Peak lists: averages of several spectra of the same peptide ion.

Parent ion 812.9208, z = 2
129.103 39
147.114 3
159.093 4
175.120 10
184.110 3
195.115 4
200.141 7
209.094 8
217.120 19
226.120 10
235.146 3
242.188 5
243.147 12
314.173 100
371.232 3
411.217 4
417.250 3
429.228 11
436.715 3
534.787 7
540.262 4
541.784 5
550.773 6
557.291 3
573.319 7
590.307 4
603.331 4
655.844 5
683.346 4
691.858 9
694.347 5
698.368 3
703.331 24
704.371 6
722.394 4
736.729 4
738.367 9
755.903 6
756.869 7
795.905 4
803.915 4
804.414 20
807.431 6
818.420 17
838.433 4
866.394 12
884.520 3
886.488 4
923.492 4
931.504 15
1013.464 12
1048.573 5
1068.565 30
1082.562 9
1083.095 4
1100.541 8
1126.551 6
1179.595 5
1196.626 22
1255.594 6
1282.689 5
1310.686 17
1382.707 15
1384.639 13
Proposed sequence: NKWQHINTWLER (near certain)
Share of listed intensity explained: 38%
Bond coverage: 10 of 11
Protein match: Outer membrane usher protein FimD (fimD, P30130)
Position in protein: 241-252
Organism: Escherichia coli
Ion assignments:
159.093  imm(W)
175.120  y_1
226.120  b_2-17
243.147  b_2
411.217  b_3-18
417.250  y_3
429.228  b_3
534.787  y_8^2
540.262  b_4-17
557.291  b_4
590.307  y_9-17^2
603.331  y_4
683.346  y_10-17^2
691.858  y_10^2
694.347  b_5
704.371  y_5
755.903  y_11^2
803.915  precursor-18^2
804.414  precursor-17^2
807.431  b_6
818.420  y_6
931.504  y_7
1068.565  y_8
1179.595  y_9-17
1196.626  y_9
1382.707  y_10

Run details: Origin (species): Escherichia coli. The data were collected using HCD fragmentation.